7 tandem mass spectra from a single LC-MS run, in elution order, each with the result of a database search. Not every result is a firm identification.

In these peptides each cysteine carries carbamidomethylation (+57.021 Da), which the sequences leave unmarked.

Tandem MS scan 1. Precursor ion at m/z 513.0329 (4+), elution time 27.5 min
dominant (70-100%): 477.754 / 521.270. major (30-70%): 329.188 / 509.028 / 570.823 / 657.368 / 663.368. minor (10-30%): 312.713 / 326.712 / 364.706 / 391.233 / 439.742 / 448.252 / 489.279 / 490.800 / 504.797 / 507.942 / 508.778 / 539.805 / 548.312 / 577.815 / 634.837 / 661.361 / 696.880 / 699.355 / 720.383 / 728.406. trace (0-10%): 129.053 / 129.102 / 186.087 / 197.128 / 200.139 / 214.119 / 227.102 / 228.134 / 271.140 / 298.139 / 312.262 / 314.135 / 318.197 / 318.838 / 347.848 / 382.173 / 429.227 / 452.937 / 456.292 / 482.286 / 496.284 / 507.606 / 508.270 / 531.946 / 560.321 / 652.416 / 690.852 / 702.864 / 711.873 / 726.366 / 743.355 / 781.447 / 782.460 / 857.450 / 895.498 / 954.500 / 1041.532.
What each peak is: y4 at 489.279, y5 at 560.321, y6 at 657.368, y6 2+ at 329.188, y7 at 728.406, y7 2+ at 364.706, y8 at 857.450, y8 2+ at 429.227, y9 at 954.500, y9 2+ at 477.754, y9 3+ at 318.838, y10 at 1041.532, y10 2+ at 521.270, y10 3+ at 347.848, y11 2+ at 577.815, y12 2+ at 634.837, y13 2+ at 699.355, y15 3+ at 531.946, b2 2+ at 129.102, b4 at 456.292, b6 at 652.416, b6 2+ at 326.712, b7 2+ at 391.233, b8 at 895.498, b8 2+ at 448.252, b9 2+ at 504.797, b10 2+ at 548.312, b12 2+ at 661.361, b13 2+ at 696.880, b6-NH3 2+ at 318.197, b8-NH3 2+ at 439.742, b9-NH3 2+ at 496.284, prec-NH3 4+ at 508.778, int. PV at 197.128, int. NI-CO at 200.139, int. PE at 227.102, int. NI at 228.134, int. PEA at 298.139, int. SPE at 314.135, prec-NH3 4+ 13C at 509.028
Proposed peptide: KKQAPVENISPEAPAGKER, probability 99%
Theoretical neutral mass: 2048.1015 Da
Share of listed intensity explained: 73%
Neutral mass: 2048.102 Da
Order not shown by the fragments: Q3-A4, P5-V6, G16-R19

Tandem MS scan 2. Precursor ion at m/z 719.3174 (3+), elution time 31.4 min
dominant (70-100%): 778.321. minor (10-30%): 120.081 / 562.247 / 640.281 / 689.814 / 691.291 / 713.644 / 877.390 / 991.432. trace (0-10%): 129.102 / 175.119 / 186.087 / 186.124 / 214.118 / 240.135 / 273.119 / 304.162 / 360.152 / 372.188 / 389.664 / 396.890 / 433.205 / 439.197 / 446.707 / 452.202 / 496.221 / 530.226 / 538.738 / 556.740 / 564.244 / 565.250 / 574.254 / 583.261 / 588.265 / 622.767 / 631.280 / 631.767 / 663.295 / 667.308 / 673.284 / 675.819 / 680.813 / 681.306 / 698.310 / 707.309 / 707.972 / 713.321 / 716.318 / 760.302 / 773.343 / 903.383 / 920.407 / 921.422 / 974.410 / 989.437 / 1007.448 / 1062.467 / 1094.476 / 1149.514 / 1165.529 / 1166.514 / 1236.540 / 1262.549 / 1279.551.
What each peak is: y1 at 175.119, y2 at 304.162, y3 at 433.205, y4 at 562.247, y5 at 691.291, y6 at 778.321, y6 2+ at 389.664, y7 at 877.390, y7 2+ at 439.197, y8 at 991.432, y8 2+ at 496.221, y9 at 1062.467, y10 at 1149.514, y11 at 1236.540, b3 at 372.188, b5 at 588.265, b6 at 716.318, b7 at 773.343, b8 at 920.407, b9 at 1007.448, b10 at 1094.476, b11 2+ at 583.261, b12 at 1279.551, b12 2+ at 640.281, b13 2+ at 689.814, y5-H2O at 673.284, y6-H2O at 760.302, y8-NH3 at 974.410, b2-H2O at 240.135, b6-H2O at 698.310, b8-NH3 at 903.383, b8-NH3 2+ at 452.202, b9-H2O at 989.437, b10-H2O 2+ at 538.738, b11-H2O 2+ at 574.254, b12-H2O 2+ at 631.280, b12-NH3 2+ at 631.767, b13-H2O 2+ at 680.813, b13-NH3 2+ at 681.306, prec-H2O 3+ at 713.321, prec-NH3 3+ at 713.644, int. QG at 186.087, int. NV-CO at 186.124, int. NV at 214.118, int. SAN at 273.119, int. SSAN at 360.152, F immonium at 120.081
Proposed peptide: EKNTN[Deamidated]QGFSSANVSEEEER, probability 85% / EKNTNQ[Deamidated]GFSSANVSEEEER, probability 5% / EKN[Deamidated]TNQGFSSANVSEEEER, probability 5%
Same sequence; the site is what is uncertain.
Theoretical neutral mass: 2154.9301 Da
Share of listed intensity explained: 87%
Neutral mass: 2154.930 Da
Order not shown by the fragments: E1-N3, T4-N5

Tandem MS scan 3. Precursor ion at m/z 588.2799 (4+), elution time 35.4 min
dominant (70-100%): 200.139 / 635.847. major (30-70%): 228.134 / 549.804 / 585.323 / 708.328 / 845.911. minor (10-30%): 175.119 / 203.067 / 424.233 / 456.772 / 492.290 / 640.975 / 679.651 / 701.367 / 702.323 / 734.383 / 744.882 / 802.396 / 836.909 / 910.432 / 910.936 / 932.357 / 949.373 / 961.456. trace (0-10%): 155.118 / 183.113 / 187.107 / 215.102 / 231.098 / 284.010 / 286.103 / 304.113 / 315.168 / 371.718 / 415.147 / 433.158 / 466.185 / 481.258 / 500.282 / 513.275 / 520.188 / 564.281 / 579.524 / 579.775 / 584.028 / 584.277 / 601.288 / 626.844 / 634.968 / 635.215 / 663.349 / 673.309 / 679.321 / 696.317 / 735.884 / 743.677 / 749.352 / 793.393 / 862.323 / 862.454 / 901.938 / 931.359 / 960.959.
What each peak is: y1 at 175.119, y6 2+ at 371.718, y8 2+ at 456.772, y9 2+ at 492.290, y10 2+ at 549.804, y11 2+ at 585.323, y12 2+ at 635.847, y12 3+ at 424.233, y13 2+ at 701.367, y14 2+ at 744.882, y15 2+ at 802.396, y16 2+ at 845.911, y16 3+ at 564.281, y17 2+ at 910.432, y18 2+ at 960.959, y18 3+ at 640.975, y19 3+ at 679.321, y20 3+ at 708.328, b2 at 228.134, b3 at 315.168, b9 at 949.373, y12-H2O 2+ at 626.844, y14-H2O 2+ at 735.884, y15-H2O 2+ at 793.393, y16-H2O 2+ at 836.909, b9-H2O at 931.359, a2 at 200.139, prec-NH3 4+ at 584.028, int. SD at 203.067, int. TE at 231.098, int. SDT-H2O at 286.103, int. SDT at 304.113, int. SDTE at 433.158, prec-NH3 4+ 13C at 584.277, y19 3+ 13C at 679.651, y17 2+ 13C at 910.936, b9-H2O 13C at 932.357, y18 2+ 13C at 961.456
Proposed peptide: NLSDTESDSMTADAGLPKRADR, probability 99%
Theoretical neutral mass: 2349.0867 Da
Share of listed intensity explained: 82%
Neutral mass: 2349.090 Da
Order not shown by the fragments: N1-L2, G15-L16, P17-D21

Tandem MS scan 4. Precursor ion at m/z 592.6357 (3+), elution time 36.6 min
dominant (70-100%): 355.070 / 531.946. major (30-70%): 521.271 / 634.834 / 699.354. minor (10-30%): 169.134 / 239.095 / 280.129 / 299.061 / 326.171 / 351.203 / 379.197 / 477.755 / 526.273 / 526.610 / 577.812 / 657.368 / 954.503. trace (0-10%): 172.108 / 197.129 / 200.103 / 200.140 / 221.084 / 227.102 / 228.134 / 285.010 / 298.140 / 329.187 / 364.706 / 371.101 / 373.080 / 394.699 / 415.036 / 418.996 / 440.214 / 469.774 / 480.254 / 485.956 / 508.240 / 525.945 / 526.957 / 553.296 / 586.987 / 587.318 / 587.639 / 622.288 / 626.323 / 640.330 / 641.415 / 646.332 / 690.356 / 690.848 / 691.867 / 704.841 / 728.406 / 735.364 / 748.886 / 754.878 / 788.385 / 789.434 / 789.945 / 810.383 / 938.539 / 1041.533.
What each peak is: y6 at 657.368, y6 2+ at 329.187, y7 at 728.406, y7 2+ at 364.706, y9 at 954.503, y9 2+ at 477.755, y10 at 1041.533, y10 2+ at 521.271, y11 2+ at 577.812, y12 2+ at 634.834, y13 2+ at 699.354, y14 2+ at 748.886, y15 3+ at 531.946, b3 at 280.129, b4 at 379.197, b5 at 508.240, b6 at 622.288, b7 at 735.364, y12-NH3 2+ at 626.323, y13-H2O 2+ at 690.356, y13-NH3 2+ at 690.848, a4 at 351.203, int. PEA at 298.140, int. PVE at 326.171, int. PVEN at 440.214, int. PVENI at 553.296, int. PVENIS at 640.330
Proposed peptide: [Gln->pyro-Glu]-QAPVENISPEAPAGKER, probability 99%
Theoretical neutral mass: 1774.8850 Da
Share of listed intensity explained: 56%
Neutral mass: 1774.885 Da
Order not shown by the fragments: Q1-A2, P9-E10, P12-R17

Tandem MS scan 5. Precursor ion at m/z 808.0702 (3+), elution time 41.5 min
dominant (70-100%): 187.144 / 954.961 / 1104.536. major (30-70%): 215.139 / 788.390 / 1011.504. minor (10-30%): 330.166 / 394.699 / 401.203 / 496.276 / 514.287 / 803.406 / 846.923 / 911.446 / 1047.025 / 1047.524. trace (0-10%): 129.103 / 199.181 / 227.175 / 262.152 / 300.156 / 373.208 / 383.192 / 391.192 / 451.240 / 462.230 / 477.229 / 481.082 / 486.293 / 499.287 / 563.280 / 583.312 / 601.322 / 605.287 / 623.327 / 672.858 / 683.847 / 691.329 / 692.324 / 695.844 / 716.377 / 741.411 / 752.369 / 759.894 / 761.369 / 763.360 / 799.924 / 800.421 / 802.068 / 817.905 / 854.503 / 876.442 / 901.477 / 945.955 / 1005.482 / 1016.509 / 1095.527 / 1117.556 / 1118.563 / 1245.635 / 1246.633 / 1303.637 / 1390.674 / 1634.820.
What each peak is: y2 at 262.152, y3 at 391.192, y4 at 462.230, y5 at 563.280, y6 at 691.329, y7 at 788.390, y7 2+ at 394.699, y8 at 901.477, y8 2+ at 451.240, y9 at 1016.509, y10 at 1117.556, y11 at 1245.635, y11 2+ at 623.327, y12 2+ at 672.858, y13 2+ at 716.377, y14 2+ at 759.894, y15 2+ at 803.406, y16 2+ at 846.923, y17 2+ at 911.446, y18 2+ at 954.961, y19 2+ at 1011.504, y20 2+ at 1047.025, y21 2+ at 1104.536, b2 at 215.139, b3 at 330.166, b4 at 401.203, b5 at 514.287, b6 at 601.322, b15 2+ at 761.369, b16 at 1634.820, b16 2+ at 817.905, y18-H2O 2+ at 945.955, y21-H2O 2+ at 1095.527, b4-H2O at 383.192, b5-H2O at 496.276, b6-H2O at 583.312, b15-H2O 2+ at 752.369, a2 at 187.144, a4 at 373.208, a5 at 486.293, prec-H2O 3+ at 802.068, int. LDA at 300.156, y20 2+ 13C at 1047.524
Proposed peptide: TLDALSESSSSVKTDLPQTAESR, probability 99%
Theoretical neutral mass: 2421.1871 Da
Share of listed intensity explained: 87%
Neutral mass: 2421.189 Da
Order not shown by the fragments: T1-L2, S22-R23
Probably co-isolated: ILSGGALELASQNTDK (2+), giving b2 at 227.175, y4 at 477.229, b6 at 499.287, y5 at 605.287, y6 at 692.324, b8 at 741.411, y7 at 763.360, b9 at 854.503, y8 at 876.442, y9 at 1005.482, y10 at 1118.563, y12 at 1246.633, y14 at 1390.674

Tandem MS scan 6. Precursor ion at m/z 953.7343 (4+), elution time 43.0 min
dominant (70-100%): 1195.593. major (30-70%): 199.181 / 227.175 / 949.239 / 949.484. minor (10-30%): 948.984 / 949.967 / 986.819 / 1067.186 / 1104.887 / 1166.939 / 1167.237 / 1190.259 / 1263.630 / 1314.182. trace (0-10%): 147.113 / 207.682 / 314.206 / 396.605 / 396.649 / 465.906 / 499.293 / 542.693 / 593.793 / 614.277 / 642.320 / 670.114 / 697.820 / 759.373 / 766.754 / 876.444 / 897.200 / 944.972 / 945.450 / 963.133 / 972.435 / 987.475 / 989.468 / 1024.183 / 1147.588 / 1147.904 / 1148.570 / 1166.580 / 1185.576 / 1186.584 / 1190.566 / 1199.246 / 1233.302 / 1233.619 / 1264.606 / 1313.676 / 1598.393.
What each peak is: y1 at 147.113, y7 at 759.373, y9 at 989.468, y11 at 1185.576, y17 2+ at 948.984, y28 3+ at 1024.183, y29 3+ at 1067.186, y30 3+ at 1104.887, y32 3+ at 1147.588, y33 3+ at 1166.580, y34 3+ at 1195.593, y35 3+ at 1233.302, b2 at 227.175, b3 at 314.206, b6 at 499.293, b25 2+ at 1313.676, y9-NH3 at 972.435, b19-NH3 2+ at 949.484, a2 at 199.181, prec-NH3 4+ at 949.239, y11 13C at 1186.584, b25 2+ 13C at 1314.182
Proposed peptide: ILSGGALELASQNTDKTSQNQARELPVTENNAQNAK selected as M+1, probability 65% / ILSGGALELASQN[Deamidated]TDKTSQNQARELPVTENNAQNAK, probability 10% / ILSGGALELASQNTDKTSQ[Deamidated]NQARELPVTENNAQNAK, probability 5% / ILSGGALELASQ[Deamidated]NTDKTSQNQARELPVTENNAQNAK, probability 5%
Neutral mass: 3810.908 Da (M+1 peak)

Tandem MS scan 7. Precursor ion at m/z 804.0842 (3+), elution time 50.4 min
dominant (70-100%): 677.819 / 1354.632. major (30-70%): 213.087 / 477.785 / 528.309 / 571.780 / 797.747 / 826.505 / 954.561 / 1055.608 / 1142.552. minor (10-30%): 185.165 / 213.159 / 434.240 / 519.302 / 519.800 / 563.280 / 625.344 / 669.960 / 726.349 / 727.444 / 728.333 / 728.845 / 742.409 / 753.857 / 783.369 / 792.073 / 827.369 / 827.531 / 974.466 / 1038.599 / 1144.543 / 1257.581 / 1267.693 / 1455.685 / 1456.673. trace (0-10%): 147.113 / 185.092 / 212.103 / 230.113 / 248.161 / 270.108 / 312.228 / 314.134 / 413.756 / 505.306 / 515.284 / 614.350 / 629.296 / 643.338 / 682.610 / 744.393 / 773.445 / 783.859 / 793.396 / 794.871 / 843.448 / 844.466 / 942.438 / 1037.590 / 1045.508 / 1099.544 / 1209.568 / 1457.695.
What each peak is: y1 at 147.113, y2 at 248.161, y3 at 434.240, y4 at 563.280, y5 at 726.349, y7 at 974.466, y8 at 1045.508, y9 at 1142.552, y9 2+ at 571.780, y10 at 1257.581, y10 2+ at 629.296, y11 at 1354.632, y11 2+ at 677.819, y12 at 1455.685, b2 at 213.159, b3 at 312.228, b7 at 727.444, b8 at 826.505, b8 2+ at 413.756, b9 at 954.561, b9 2+ at 477.785, b10 at 1055.608, b10 2+ at 528.309, b12 at 1267.693, y13-H2O 2+ at 783.369, y13-NH3 2+ at 783.859, b10-H2O at 1037.590, b10-H2O 2+ at 519.302, b10-NH3 2+ at 519.800, b12-H2O 2+ at 625.344, a2 at 185.165, prec-H2O 3+ at 797.747, int. PD-CO at 185.092, int. QT-H2O at 212.103, int. PD at 213.087, int. QT at 230.113, int. TPD at 314.134, b10-H2O 13C at 1038.599
Proposed peptide: VLVKDTAVQTPDPAFTYEWTK selected as M+1, probability 90%
Theoretical neutral mass: 2408.2264 Da
Share of listed intensity explained: 77%
Neutral mass: 2409.231 Da (M+1 peak)
Order not shown by the fragments: V1-L2, K4-A7, F15-T16

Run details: The material is from Homo sapiens. Protein digestion was performed with trypsin. Ion dissociation was performed by HCD.